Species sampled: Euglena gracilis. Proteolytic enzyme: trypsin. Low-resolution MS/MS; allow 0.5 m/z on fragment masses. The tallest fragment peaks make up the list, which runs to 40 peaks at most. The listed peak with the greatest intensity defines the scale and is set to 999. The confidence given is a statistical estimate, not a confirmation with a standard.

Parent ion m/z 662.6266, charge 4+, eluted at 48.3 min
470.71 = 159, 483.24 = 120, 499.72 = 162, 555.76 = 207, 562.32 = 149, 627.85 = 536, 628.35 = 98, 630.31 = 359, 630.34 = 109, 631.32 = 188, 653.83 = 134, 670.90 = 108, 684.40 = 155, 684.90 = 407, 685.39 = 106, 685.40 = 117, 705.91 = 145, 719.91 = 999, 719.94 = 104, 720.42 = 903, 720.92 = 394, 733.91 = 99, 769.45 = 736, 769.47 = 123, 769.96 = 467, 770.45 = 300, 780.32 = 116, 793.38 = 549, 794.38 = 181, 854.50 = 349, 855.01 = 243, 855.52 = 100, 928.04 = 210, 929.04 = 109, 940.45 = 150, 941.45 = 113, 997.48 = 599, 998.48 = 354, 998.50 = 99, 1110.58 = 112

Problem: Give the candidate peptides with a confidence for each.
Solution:
  LKELKNGRLAMIAVLGFYFQHAK, 0.99

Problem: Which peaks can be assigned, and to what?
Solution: 719.91: b13^2; 769.45: b14^2; 997.48: y8; 793.38: y6; 627.85: b11^2; 684.90: b12^2; 630.31: y5; 998.48: y8 13C; 854.50: b16^2; 928.04: b17^2; 555.76: y9^2; 794.38: y6 13C; 470.71: y7^2 or b8^2; 940.45: y7; 562.32: b10^2; 483.24: y4; 941.45: y7 13C; 1110.58: y9

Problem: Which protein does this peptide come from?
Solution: Chloroplast light-harvesting complex I protein (Lhca9, A8HPE0), residues 108 to 130.

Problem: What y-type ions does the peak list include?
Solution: y4, y5, y6, y7, y8 and y9.

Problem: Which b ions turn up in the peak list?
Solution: b10, b11, b12, b13, b14, b16 and b17.

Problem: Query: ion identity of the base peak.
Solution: Peak m/z 719.91 -> b13^2: the first 13 residues (LKELKNGRLAMIA), charge 2+.